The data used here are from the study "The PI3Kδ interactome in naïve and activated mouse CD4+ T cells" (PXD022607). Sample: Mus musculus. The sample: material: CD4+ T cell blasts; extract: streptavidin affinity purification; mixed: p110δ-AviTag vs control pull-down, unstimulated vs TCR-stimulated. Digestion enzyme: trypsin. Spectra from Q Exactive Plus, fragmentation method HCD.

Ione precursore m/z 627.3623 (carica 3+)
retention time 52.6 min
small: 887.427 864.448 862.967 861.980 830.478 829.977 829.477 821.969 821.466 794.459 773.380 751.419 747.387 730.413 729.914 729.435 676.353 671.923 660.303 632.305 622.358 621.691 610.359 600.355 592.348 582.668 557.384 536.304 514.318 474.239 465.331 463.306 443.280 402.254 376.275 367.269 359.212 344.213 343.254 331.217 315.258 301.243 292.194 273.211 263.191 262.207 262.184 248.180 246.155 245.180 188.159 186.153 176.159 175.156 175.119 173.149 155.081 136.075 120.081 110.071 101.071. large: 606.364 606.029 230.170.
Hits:
1) (tmt)-EDGELNLM(ox)K(tmt)K(tmt) | good, 90%
Elemental formula: C73[13C]12H145N16[15N]3O25S
Theoretical neutral mass: 1879.0693 Da
Precursor error: -2.3 ppm
Intensity explained: 56%
Cleavages seen: 7 of 9
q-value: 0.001
Residues whose order the peaks leave open: G3-E4, L7-M8
Annotation: 230.17 [tag ion] | 331.22 [a1] | 359.21 [b1] | 367.27 [y2^2] | 376.28 [y1] | 474.24 [b2] | 606.03 [p-CH4SO^3] | 606.36 [p-CH4SO^3 13C] | 621.69 [p-NH3^3] | 632.31 [a4] | 660.30 [b4] | 773.38 [b5] | 887.43 [b6]